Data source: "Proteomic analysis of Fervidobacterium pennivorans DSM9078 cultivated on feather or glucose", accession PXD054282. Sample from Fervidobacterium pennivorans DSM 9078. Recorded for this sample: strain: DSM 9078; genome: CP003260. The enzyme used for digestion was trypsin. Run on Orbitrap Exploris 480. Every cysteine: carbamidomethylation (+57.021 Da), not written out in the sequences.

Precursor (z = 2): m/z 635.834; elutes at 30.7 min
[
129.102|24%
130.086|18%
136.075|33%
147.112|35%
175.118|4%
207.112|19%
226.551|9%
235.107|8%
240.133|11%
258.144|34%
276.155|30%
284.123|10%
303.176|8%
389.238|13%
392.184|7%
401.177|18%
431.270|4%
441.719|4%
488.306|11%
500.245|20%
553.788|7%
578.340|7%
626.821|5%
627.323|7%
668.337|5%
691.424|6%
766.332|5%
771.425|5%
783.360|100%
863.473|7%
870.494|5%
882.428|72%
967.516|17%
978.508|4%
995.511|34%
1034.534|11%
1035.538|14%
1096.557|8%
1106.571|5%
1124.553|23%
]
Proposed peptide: REDVPADVIEK 99%
Modified residues: none
Calculated mass: 1269.6565 Da
Explained intensity: 76%
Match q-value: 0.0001
Protein match: Elongation factor Ts (tsf, H9UB54)
Residues: 111-121
Species: Fervidobacterium pennivorans
Residues whose order the peaks leave open: R1-D3, P5-A6
Explained peaks: 129.10 (y1-H2O); 130.09 (y1-NH3); 147.11 (y1); 258.14 (y2-H2O); 276.16 (y2); 284.12 (PAD internal); 389.24 (y3); 392.18 (b7++); 401.18 (b3); 441.72 (b8++); 488.31 (y4); 500.25 (b4); 627.32 (p-NH3++); 668.34 (b6); 766.33 (b7-NH3); 771.43 (y7); 783.36 (b7); 870.49 (y8); 882.43 (b8); 967.52 (a9); 995.51 (b9); 1096.56 (y10-H2O); 1124.55 (b10)